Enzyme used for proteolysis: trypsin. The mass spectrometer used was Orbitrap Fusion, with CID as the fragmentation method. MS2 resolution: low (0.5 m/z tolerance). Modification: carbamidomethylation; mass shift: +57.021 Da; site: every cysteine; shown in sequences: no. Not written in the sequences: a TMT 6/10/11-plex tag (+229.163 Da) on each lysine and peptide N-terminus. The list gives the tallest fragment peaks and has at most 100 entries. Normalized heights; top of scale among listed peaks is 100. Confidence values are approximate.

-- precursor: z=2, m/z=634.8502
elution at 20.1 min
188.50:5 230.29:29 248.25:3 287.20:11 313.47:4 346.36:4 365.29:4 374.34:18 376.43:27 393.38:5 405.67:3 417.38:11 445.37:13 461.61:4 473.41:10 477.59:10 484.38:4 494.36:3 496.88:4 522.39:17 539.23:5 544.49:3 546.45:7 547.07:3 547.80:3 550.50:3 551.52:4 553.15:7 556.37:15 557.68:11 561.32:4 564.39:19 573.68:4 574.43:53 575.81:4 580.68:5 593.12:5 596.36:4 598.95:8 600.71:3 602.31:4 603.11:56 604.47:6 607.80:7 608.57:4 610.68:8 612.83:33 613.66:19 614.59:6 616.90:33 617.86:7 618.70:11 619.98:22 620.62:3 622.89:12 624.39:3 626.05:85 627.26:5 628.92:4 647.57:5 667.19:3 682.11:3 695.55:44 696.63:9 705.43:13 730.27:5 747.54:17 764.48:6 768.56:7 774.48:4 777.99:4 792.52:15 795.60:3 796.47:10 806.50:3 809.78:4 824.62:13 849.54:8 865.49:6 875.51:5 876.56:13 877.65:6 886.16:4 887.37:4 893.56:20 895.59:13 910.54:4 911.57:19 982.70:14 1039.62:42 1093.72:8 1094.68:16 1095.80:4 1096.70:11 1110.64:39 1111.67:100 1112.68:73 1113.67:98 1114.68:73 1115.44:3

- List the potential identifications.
  GSAEMSTK
Probability correct: 0.99
Other possibilities: none in contention

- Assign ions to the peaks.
  287.20 -> b(1), 346.36 -> a(2), 374.34 -> b(2), 376.43 -> y(1), 417.38 -> a(3), 445.37 -> b(3), 477.59 -> y(2), 556.37 -> b(4)-H2O, 564.39 -> y(3), 574.43 -> b(4), 626.05 -> precursor-H2O++, 695.55 -> y(4), 696.63 -> y(4) isotope, 705.43 -> b(5), 764.48 -> a(6), 774.48 -> b(6)-H2O, 792.52 -> b(6), 806.50 -> y(5)-H2O, 824.62 -> y(5), 875.51 -> b(7)-H2O, 893.56 -> b(7), 895.59 -> y(6), 982.70 -> y(7)

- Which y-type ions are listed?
  y1, y2, y3, y4, y5, y6 and y7.

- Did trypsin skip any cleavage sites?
  No missed cleavages.

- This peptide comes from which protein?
  Coiled-coil domain-containing protein 141 (Ccdc141, E9Q8Q6), residues 1306 to 1313.

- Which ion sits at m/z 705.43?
  The signal at m/z 705.43 corresponds to b(5), namely the first 5 residues (GSAEM), charge 1+.